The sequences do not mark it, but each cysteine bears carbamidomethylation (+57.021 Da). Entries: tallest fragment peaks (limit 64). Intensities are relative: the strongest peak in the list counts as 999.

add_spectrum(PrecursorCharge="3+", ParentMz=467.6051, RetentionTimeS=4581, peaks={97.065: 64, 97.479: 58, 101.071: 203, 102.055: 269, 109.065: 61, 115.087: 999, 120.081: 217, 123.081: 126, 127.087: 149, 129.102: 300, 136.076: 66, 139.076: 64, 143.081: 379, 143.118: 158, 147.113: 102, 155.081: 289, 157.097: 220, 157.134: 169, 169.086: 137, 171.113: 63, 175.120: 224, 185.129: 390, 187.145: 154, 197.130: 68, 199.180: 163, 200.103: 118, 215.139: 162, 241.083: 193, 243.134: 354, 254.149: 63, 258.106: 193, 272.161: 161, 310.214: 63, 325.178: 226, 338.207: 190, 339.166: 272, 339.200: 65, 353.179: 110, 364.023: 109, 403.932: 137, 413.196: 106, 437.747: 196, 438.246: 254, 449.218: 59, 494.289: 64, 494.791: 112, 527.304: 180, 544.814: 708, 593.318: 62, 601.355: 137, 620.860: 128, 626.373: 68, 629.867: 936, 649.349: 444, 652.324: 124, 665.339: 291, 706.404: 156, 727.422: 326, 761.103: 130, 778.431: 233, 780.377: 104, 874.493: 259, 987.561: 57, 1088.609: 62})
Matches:
1) [+43.0058]-VGITLFTVSHRK: 99%
Molecular formula: C63H105N19O17
Matched intensity: 43%
Bond coverage: 9 of 11
From protein: ATP-binding cassette sub-family D member 3 (ABCD3, P28288)
Species: Homo sapiens
Precursor neutral mass: 1399.793 Da
Order not fixed by the main ion series: S9-R11
Assigned peaks: 115.087 -> a1 | 629.867 -> y11^2+ | 544.814 -> y9^2+ | 143.081 -> b1 | 727.422 -> y6 | 129.102 -> y1-H2O | 874.493 -> b8 | 120.081 -> F immonium | 437.747 -> y7^2+ | 527.304 -> y4 | 272.161 -> int(GIT) | 601.355 -> y10^2+ | 620.860 -> y11-H2O^2+ | 200.103 -> b2 | 147.113 -> y1 | 626.373 -> y5 | 494.289 -> y8^2+ | 254.149 -> int(GIT-H2O) | 1088.609 -> y9

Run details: Biological source: Homo sapiens. Experimental condition: strain: U2OS; treatment: hydroxyurea; time: 2 h; extract: His10-SUMO-2 conjugate purification (denaturing). Proteolysis was carried out with trypsin. For these spectra the fragmentation method was HCD.